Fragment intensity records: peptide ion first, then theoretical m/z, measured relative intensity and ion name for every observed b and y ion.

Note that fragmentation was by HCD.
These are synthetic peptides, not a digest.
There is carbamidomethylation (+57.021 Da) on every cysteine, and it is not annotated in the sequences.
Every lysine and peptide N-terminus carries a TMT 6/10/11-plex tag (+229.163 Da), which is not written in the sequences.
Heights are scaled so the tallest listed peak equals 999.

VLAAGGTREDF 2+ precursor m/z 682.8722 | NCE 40
166.086 180 y1+
281.113 80 y2+
329.239 999 b1+
410.156 20 y3+
442.323 549 b2+
478.298 160 b8++
513.360 519 b3+
542.819 80 b9++
566.257 30 y4+
584.397 310 b4+
600.333 480 b10++
641.418 250 b5+
667.305 20 y5+
698.440 240 b6+
724.326 20 y6+
781.348 90 y7+
799.488 140 b7+
852.385 150 y8+
923.422 220 y9+
1036.506 350 y10+

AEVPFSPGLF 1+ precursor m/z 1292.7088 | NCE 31
279.170 20 y2+
301.207 80 b1+
430.250 849 b2+
433.245 260 y4+
520.277 80 y5+
529.318 999 b3+
626.371 110 b4+
764.398 130 y7+
773.440 280 b5+
860.472 410 b6+
863.466 20 y8+
1014.546 60 b8+
1127.630 70 b9+

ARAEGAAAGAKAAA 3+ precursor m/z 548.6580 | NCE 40
161.092 391 y2+
229.158 391 b2++
329.198 608 b4++
357.708 456 b5++
393.227 739 b6++
428.746 912 b7++
464.264 804 b8++
492.775 999 b9++
528.293 630 b10++
589.387 369 y4+
594.333 304 y12++
657.388 326 b4+
660.424 348 y5+
706.922 413 b11++
717.446 760 y6+
785.447 282 b6+
788.483 695 y7+
856.484 434 b7+
859.520 326 y8+
984.542 261 b9+
1055.579 456 b10+

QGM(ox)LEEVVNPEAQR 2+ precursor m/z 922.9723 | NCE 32
175.119 636 y1+
303.178 91 y2+
358.229 999 b1+
374.215 818 y3+
415.250 363 b2+
562.286 182 b3+
600.310 726 y5+
675.370 91 b4+
714.353 454 y6+
804.412 182 b5+
813.421 363 y7+
912.490 454 y8+
933.455 272 b6+
1032.523 182 b7+
1041.532 454 y9+
1131.592 182 b8+
1170.575 272 y10+
1245.635 182 b9+
1283.659 272 y11+
1487.716 91 y13+